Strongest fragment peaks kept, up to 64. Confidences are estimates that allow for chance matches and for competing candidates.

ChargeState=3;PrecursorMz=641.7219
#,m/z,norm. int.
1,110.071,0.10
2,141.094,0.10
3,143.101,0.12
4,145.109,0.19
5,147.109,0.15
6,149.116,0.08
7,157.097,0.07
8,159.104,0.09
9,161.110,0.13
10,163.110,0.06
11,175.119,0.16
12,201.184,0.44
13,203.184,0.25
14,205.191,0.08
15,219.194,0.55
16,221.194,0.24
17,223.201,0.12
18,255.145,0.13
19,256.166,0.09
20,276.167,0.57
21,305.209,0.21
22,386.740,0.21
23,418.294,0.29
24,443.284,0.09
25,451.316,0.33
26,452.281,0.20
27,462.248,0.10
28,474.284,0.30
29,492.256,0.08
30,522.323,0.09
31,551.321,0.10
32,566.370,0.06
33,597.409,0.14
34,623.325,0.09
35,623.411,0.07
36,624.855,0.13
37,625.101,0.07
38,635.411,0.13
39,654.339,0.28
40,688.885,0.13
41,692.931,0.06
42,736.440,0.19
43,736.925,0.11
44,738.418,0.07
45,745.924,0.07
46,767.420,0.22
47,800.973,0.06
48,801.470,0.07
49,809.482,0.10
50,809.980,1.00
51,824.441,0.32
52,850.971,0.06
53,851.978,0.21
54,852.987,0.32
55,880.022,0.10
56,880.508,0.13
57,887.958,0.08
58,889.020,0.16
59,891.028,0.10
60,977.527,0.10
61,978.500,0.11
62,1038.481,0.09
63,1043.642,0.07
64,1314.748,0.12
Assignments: 451.316 y1, 452.281 b1, 522.323 y3^2, 635.411 y5^2, 654.339 b3, 692.931 y6^2, 736.440 y7^2, 736.925 b7^2, 767.420 b4, 880.508 b5, 1043.642 y3
Putative peptide: (+304.21)-FSDLIC(+57.02)K(+304.21)K(+304.21)
Confidence: high, 99%
Formula: C66[13C]21H147N20[15N]3O22S; Monoisotopic mass: 1922.1427 Da; Bond coverage: 6 of 7; From protein: 40S ribosomal protein S18 (PHATRDRAFT_30486, B7GB86); Measured neutral mass: 1922.144 Da; Stretches of unproven order: C6-K7

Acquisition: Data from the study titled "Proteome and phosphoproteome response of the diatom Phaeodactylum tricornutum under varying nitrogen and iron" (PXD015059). Sample: Phaeodactylum tricornutum. Experimental condition: material: cells. Proteolytic enzyme: trypsin. Spectra were acquired on LTQ Orbitrap Velos.